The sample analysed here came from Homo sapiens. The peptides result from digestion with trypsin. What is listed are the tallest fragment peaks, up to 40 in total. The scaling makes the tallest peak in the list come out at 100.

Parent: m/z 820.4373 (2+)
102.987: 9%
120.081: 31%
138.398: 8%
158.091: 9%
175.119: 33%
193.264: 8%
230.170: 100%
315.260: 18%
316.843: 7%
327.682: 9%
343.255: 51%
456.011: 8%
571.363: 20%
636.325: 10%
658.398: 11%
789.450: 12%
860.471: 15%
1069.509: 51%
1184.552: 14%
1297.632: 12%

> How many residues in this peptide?
13 residues.

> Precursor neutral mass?
M = (m/z − 1.00728) × 2 = 1638.860 Da.

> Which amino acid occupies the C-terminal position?
R, arginine.

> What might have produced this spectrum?
[TMT6plex]-LIDSMANSFVGTR [99%]

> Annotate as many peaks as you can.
{"175.119": "y1+", "1069.509": "y10+", "1184.552": "y11+", "1297.632": "y12+", "343.255": "b1+", "571.363": "b3+", "658.398": "b4+", "789.450": "b5+", "860.471": "b6+", "158.091": "y1-NH3+", "315.260": "a1+", "120.081": "immonium F", "230.170": "cleaved tag"}

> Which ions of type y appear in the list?
y1, y10, y11 and y12.

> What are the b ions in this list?
b1, b3, b4, b5 and b6.